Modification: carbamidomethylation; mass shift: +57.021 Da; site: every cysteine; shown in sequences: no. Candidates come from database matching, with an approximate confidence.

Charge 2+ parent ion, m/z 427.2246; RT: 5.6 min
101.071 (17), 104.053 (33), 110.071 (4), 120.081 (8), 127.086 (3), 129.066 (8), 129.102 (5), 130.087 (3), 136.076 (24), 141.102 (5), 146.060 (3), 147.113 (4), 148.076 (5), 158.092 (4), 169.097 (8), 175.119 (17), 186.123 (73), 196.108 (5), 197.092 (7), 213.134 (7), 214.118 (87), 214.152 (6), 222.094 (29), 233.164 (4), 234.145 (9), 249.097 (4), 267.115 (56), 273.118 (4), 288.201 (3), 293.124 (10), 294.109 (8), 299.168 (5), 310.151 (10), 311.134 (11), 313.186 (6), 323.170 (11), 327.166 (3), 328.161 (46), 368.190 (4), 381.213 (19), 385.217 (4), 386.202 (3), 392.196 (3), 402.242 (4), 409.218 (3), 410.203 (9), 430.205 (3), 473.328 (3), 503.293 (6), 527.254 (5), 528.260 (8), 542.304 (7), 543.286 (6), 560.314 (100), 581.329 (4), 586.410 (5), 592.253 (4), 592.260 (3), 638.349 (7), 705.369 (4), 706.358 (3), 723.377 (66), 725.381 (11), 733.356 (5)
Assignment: GASGSIFSK, probability 90%
PTMs: none; Theoretical neutral mass: 852.4341 Da; Matched intensity: 12%; Neutral mass: 852.435 Da
Matched peaks: 101.071 = a2, 120.081 = immonium F, 129.066 = b2, 129.102 = y1-H2O, 130.087 = y1-NH3, 147.113 = y1, 234.145 = y2, 273.118 = b4, 381.213 = y3, 581.329 = y5, 638.349 = y6, 725.381 = y7

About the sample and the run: Digestion: trypsin. What were the spectra measured on? Orbitrap Fusion Lumos.